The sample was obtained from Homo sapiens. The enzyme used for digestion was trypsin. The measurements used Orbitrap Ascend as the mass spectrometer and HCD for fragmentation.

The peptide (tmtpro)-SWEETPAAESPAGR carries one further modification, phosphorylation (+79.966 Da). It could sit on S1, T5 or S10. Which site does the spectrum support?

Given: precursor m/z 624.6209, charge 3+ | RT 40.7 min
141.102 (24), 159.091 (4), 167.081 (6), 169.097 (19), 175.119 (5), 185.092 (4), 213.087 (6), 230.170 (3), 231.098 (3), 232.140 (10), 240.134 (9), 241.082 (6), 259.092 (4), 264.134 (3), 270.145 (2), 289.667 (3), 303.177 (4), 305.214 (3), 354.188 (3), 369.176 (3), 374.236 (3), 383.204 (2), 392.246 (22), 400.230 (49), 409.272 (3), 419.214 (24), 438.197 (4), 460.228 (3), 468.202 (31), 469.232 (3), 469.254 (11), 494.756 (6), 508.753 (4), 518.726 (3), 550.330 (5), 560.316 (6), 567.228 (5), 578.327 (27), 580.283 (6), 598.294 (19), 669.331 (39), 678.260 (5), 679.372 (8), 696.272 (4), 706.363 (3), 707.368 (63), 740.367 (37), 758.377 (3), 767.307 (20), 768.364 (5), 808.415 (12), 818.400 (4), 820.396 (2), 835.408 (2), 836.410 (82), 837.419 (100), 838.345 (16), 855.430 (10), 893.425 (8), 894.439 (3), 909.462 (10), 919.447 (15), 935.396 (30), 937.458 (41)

The location is S10: (tmtpro)-SWEETPAAES(ph)PAGR. Compatible with y9(2+) at 468.202, y9 at 935.396 and b5 at 937.458: S10. Not compatible: T5. S10 accounts for b3 at 707.368, b4 at 836.410 and b5 at 937.458, which S1 cannot do.

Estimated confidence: 0.99
Identified fragments:
m/z 141.102: internal PA-CO
m/z 159.091: imm(W)
m/z 169.097: internal PA
m/z 175.119: y1
m/z 213.087: internal ET-H2O
m/z 231.098: internal ET
m/z 232.140: y2
m/z 240.134: internal PAA
m/z 241.082: internal EE-H2O
m/z 259.092: internal EE
m/z 270.145: internal TPA
m/z 303.177: y3
m/z 305.214: cleaved tag
m/z 369.176: internal PAAE
m/z 383.204: y4-NH3
m/z 392.246: b1
m/z 400.230: y4
m/z 419.214: y9-H3PO4(2+)
m/z 468.202: y9(2+)
m/z 469.254: y5-H3PO4
m/z 518.726: y10(2+)
m/z 550.330: a2
m/z 560.316: b2-H2O
m/z 567.228: y5
m/z 578.327: b2
m/z 598.294: y6-H3PO4
m/z 669.331: y7-H3PO4
m/z 678.260: y6-H2O
m/z 679.372: a3
m/z 696.272: y6
m/z 707.368: b3
m/z 740.367: y8-H3PO4
m/z 767.307: y7
m/z 808.415: a4
m/z 818.400: b4-H2O
m/z 836.410: b4
m/z 837.419: y9-H3PO4
m/z 838.345: y8
m/z 909.462: a5
m/z 919.447: b5-H2O
m/z 935.396: y9
m/z 937.458: b5